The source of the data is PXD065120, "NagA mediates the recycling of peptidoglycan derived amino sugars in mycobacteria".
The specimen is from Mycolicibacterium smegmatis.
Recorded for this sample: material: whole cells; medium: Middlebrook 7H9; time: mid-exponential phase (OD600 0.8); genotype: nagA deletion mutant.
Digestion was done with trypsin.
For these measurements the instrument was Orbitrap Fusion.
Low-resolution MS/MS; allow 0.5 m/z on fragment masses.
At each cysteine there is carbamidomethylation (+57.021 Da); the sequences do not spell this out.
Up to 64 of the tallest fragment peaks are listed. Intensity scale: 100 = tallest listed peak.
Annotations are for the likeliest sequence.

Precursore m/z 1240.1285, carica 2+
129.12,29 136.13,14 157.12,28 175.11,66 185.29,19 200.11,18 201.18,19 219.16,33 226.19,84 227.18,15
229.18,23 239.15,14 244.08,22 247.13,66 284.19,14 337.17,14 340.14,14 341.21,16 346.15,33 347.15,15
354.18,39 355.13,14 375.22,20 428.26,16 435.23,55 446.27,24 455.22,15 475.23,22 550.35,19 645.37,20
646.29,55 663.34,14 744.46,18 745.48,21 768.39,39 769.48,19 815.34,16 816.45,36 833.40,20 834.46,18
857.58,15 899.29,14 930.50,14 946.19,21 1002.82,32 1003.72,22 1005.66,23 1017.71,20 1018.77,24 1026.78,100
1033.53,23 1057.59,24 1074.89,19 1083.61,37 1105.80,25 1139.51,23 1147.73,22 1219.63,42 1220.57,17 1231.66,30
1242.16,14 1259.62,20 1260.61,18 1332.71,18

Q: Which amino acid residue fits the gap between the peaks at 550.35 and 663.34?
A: The gap comes to 112.99. The residue that fits is leucine or isoleucine (L/I), residue mass 113.08.

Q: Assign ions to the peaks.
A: 157.12 is a2 or y1-18, 175.11 is y1, 185.29 is b2, 428.26 is b4, 435.23 is y3, 550.35 is y4, 645.37 is y5-18, 646.29 is y5-17, 663.34 is y5, 768.39 is b7, 769.48 is b7 iso1, 816.45 is y7-17, 833.40 is y7, 1026.78 is y18^2, 1033.53 is y9, 1083.61 is y19^2, 1147.73 is b10, 1219.63 is y11, 1220.57 is y11 iso1, 1332.71 is y12

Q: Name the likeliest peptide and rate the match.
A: AIENPKDHLELGESLGLIDMER (firm, 99%)

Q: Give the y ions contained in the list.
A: y1, y3, y4, y5, y7, y9, y11, y12, y18 and y19.

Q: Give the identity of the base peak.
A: At m/z 1026.78 the ion is y18^2, which denotes the last 18 residues (PKDHLELGESLGLIDMER), charge 2+.

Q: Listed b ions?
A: b2, b4, b7 and b10.

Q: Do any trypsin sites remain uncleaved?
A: The missed-cleavage count is 1, with no cut after K6.